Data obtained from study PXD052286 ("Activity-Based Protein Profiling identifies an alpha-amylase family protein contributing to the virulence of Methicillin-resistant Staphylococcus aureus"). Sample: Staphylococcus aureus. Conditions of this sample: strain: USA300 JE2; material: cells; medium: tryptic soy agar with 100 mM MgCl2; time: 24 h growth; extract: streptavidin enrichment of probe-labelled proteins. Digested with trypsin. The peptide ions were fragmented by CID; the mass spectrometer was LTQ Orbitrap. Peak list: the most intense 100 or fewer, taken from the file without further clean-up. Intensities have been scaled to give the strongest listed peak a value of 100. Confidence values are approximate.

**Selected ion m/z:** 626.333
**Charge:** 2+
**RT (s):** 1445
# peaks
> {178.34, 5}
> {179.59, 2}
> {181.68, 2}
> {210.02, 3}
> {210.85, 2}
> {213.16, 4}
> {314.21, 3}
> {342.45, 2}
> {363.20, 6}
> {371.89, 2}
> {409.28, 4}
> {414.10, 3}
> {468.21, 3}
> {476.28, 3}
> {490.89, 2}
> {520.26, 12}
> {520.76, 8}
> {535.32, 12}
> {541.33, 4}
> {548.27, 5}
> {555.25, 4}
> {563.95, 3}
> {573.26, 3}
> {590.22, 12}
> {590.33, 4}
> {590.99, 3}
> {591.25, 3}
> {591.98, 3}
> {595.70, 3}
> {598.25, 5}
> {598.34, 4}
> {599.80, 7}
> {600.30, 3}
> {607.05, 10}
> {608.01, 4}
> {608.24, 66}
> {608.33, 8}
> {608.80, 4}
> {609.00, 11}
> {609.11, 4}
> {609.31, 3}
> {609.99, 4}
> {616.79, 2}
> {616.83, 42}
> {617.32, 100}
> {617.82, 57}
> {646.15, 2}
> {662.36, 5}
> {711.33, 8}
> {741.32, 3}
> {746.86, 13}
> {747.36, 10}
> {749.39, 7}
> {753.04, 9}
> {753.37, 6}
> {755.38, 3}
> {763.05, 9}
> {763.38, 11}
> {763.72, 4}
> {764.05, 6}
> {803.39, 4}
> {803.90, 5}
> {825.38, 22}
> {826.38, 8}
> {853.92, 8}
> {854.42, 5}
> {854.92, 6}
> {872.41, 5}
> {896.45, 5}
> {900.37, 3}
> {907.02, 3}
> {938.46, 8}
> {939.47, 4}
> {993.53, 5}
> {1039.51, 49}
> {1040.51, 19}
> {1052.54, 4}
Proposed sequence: IVTLNYDQTGK (0.99)
Modified residues: none; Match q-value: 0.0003; Precursor neutral mass: 1250.651 Da; Order not shown by the fragments: I1-V2, D7-K11
Annotation:
ion	m/z
precursor-H2O++	617.32
precursor-H2O++ M+1	617.82
y9	1039.51
y7	825.38
y9 M+1	1040.51
y9++	520.26
y6	711.33
y8	938.46
y9++ M+1	520.76
y7 M+1	826.38
y5	548.27
b5	541.33
y8 M+1	939.47
b2	213.16
b4-H2O	409.28
b3	314.21